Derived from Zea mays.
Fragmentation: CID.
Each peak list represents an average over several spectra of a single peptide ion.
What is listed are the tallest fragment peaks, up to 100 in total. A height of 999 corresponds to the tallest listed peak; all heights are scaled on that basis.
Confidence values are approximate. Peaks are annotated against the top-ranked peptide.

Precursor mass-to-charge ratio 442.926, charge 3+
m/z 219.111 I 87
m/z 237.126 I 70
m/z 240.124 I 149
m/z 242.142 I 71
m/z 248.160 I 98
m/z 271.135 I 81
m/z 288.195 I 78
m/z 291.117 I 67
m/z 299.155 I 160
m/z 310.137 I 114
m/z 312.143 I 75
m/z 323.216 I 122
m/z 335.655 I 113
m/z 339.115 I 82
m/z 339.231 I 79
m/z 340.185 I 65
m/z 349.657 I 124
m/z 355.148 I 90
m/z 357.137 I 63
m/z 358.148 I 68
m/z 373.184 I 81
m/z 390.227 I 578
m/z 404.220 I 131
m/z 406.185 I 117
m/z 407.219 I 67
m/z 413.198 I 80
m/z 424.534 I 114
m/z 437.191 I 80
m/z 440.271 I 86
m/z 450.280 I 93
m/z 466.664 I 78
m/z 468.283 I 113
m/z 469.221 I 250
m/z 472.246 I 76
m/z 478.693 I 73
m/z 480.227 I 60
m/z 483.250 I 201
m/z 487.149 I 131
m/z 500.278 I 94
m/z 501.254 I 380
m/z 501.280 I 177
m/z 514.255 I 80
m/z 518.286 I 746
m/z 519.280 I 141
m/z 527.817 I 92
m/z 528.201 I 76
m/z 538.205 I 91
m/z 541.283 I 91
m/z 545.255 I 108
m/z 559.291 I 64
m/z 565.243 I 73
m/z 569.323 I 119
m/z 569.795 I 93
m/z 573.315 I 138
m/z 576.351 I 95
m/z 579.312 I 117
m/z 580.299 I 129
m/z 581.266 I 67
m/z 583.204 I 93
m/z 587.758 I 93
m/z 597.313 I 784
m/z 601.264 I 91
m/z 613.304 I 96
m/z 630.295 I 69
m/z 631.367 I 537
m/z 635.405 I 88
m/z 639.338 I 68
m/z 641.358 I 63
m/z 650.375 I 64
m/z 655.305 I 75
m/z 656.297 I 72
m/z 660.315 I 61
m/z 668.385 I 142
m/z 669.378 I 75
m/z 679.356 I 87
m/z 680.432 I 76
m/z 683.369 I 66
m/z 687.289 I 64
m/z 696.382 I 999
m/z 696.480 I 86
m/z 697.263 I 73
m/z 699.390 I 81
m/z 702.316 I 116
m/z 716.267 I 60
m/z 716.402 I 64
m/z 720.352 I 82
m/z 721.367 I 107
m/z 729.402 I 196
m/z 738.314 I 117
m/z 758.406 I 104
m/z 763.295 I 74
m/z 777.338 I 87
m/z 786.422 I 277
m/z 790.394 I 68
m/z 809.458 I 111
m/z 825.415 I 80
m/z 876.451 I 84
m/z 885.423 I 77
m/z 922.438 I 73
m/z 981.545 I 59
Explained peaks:
| m/z | ion |
|---|---|
| 248.160 | y2 +TK |
| 390.227 | y4 +AA |
| 518.286 | y5 +Q |
| 631.367 | y6 +I |
| 339.231 | b3 +KPL |
| 468.283 | b4 +E |
| 597.313 | b5 +E |
| 299.155 | b5^2+ |
| 696.382 | b6 +V |
| 809.458 | b7 +I |
| 500.278 | y5-18 |
| 501.254 | y5-17 |
| 579.312 | b5-18 |
| 580.299 | b5-17 |
| 679.356 | b6-17 |
| 340.185 | b6-17^2+ |
| 569.323 | a5 |
| 668.385 | a6 |
| 271.135 | internal QAA |
| 358.148 | internal EEV |
| 469.221 | internal PLEE |
| 669.378 | a6 isotope |
Hits:
- KPLEEVIQAATK (prob. 0.99)
Modified residues: none
Molecular formula: C59H103N15O19
Stretches of unproven order: K1-L3, T11-K12